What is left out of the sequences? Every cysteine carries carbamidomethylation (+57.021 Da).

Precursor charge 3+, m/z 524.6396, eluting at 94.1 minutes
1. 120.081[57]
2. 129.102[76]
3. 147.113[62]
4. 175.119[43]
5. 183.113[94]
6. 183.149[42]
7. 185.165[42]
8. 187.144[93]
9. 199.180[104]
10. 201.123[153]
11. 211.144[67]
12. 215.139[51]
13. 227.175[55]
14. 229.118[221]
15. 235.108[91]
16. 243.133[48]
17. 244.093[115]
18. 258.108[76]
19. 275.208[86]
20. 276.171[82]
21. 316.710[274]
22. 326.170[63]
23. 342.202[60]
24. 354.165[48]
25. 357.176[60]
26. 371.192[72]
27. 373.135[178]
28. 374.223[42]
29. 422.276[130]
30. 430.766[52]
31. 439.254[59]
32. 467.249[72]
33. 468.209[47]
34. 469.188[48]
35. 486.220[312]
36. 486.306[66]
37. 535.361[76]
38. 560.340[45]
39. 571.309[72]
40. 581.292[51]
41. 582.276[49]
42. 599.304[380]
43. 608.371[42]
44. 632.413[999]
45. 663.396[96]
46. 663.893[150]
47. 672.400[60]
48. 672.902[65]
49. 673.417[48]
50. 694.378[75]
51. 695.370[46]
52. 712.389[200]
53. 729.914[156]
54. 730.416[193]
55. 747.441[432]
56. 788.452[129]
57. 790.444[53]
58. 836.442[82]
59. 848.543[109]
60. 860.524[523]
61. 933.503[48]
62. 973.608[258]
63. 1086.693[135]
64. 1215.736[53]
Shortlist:
  LDQELIIDPLFKK | firm, 99%
Modified residues: none | Elemental formula: C74H122N16O21 | Precursor mass error: -0.0 ppm | Intensity explained: 87% | Backbone bonds with an ion: 12 of 12 | Precursor neutral mass: 1570.897 Da | Peptide ends: one end was not made by the enzyme
Explained peaks:
m/z 120.081: imm(F)
m/z 129.102: y1-H2O
m/z 147.113: y1
m/z 183.149: internal PL-CO
m/z 199.180: internal LI-CO
m/z 201.123: a2
m/z 211.144: internal PL
m/z 215.139: internal EL-CO
m/z 227.175: internal LI
m/z 229.118: b2
m/z 243.133: internal EL
m/z 244.093: internal DQ
m/z 258.108: internal QE
m/z 275.208: y2
m/z 276.171: internal FK
m/z 316.710: y5^2
m/z 326.170: internal IDP
m/z 342.202: internal IID
m/z 357.176: b3
m/z 371.192: internal QEL
m/z 373.135: internal DQE
m/z 374.223: y6^2
m/z 422.276: y3
m/z 430.766: y7^2
m/z 439.254: internal IIDP
m/z 468.209: b4-H2O
m/z 469.188: b4-NH3
m/z 486.220: b4
m/z 486.306: internal PLFK
m/z 535.361: y4
m/z 571.309: a5
m/z 581.292: b5-H2O
m/z 582.276: b5-NH3
m/z 599.304: b5
m/z 608.371: y10^2
m/z 632.413: y5
m/z 663.396: y11-H2O^2
m/z 663.893: y11-NH3^2
m/z 672.400: y11^2
m/z 672.902: y11^2 iso1
m/z 694.378: b6-H2O
m/z 712.389: b6
m/z 729.914: y12^2
m/z 730.416: y6-NH3
m/z 747.441: y6
m/z 860.524: y7
m/z 973.608: y8
m/z 1086.693: y9
m/z 1215.736: y10

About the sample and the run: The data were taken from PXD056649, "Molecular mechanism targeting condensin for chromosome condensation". The sample comes from Saccharomyces cerevisiae. Recorded for this sample: material: recombinant full-length Sgo1 with condensin holo-complex; treatment: BS3 crosslinking; extract: gel band, GluC then trypsin digest. Proteolysis was carried out with trypsin. Measurements were performed with Orbitrap Fusion Lumos as the instrument.